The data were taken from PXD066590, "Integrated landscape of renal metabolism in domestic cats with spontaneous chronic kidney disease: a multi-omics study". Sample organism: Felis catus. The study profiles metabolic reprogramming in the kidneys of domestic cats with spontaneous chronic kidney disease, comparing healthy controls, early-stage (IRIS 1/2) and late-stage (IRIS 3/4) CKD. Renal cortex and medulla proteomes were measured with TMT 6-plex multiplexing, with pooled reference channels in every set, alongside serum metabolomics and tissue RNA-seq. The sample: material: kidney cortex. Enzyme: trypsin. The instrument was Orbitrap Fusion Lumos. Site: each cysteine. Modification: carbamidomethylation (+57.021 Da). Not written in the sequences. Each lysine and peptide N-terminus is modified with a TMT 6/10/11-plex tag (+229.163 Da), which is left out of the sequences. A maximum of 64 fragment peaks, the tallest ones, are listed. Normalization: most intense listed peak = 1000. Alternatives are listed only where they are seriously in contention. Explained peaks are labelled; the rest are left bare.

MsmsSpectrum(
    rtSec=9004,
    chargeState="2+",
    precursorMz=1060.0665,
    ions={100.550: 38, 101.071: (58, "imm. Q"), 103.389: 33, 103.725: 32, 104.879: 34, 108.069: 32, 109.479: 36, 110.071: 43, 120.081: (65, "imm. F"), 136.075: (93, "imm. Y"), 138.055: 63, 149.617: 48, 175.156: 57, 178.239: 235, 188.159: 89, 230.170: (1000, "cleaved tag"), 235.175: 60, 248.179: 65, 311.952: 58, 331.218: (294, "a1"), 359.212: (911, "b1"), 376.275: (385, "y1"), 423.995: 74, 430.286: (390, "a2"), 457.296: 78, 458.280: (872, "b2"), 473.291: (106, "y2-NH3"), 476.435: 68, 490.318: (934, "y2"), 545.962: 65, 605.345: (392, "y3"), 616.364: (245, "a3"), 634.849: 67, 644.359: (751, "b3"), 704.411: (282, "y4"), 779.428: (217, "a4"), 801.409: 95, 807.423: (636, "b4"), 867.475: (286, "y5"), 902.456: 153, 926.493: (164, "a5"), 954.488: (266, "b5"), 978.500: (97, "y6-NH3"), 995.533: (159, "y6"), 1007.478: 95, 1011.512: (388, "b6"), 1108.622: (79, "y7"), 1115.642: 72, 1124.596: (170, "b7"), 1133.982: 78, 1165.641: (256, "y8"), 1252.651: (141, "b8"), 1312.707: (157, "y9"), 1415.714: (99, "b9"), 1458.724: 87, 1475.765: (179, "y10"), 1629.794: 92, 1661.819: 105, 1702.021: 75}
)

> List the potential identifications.
EVWYFGLQYVDNK 99%